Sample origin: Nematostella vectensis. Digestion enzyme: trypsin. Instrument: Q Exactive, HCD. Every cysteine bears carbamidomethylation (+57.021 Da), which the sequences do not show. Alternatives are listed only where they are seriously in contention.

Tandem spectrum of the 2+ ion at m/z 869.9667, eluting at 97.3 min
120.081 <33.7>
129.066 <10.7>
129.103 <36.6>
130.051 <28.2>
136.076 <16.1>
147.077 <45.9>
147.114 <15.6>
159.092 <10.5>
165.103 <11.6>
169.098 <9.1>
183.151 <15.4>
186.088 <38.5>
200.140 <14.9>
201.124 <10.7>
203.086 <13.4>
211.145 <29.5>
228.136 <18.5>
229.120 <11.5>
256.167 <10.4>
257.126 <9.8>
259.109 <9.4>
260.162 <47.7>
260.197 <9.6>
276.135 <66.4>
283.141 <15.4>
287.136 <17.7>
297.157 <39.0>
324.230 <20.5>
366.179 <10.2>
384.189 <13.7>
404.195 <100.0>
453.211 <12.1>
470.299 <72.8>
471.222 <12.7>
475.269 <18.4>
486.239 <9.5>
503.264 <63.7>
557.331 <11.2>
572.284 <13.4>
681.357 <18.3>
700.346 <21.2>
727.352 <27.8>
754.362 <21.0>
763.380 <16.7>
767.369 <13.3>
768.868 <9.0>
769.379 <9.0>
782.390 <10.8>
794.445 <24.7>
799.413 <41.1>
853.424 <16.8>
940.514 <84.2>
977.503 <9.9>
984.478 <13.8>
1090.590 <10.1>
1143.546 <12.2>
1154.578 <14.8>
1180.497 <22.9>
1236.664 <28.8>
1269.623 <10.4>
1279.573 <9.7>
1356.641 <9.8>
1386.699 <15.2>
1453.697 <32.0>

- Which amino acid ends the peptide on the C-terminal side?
  Residue: glutamine (Q).

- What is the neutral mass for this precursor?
  By the relation M = (m/z − 1.00728) × 2, M is 1737.919 Da.

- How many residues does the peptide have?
  A total of 16 residues.

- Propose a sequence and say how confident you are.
    FQQVPAQPGQTSPLLQ	0.99

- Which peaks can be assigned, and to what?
  147.077  y1
260.162  y2
470.299  y4
557.331  y5
940.514  y9
1236.664  y12
276.135  b2
404.195  b3
503.264  b4
799.413  b7
1269.623  b12
129.066  y1-H2O
130.051  y1-NH3
259.109  b2-NH3
486.239  b4-NH3
782.390  b7-NH3
475.269  a4
169.098  internal-PA
183.151  internal-PL-CO
186.088  internal-GQ
200.140  internal-QV-CO
211.145  internal-PL
228.136  internal-QV
257.126  internal-QQ
283.141  internal-QPG
287.136  internal-GQT
297.157  internal-PAQ
324.230  internal-PLL
384.189  internal-PGQT
471.222  internal-PGQTS
120.081  immonium F

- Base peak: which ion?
  The peak at m/z 404.195 comes from b3, that is, the first 3 residues (FQQ), charge 1+.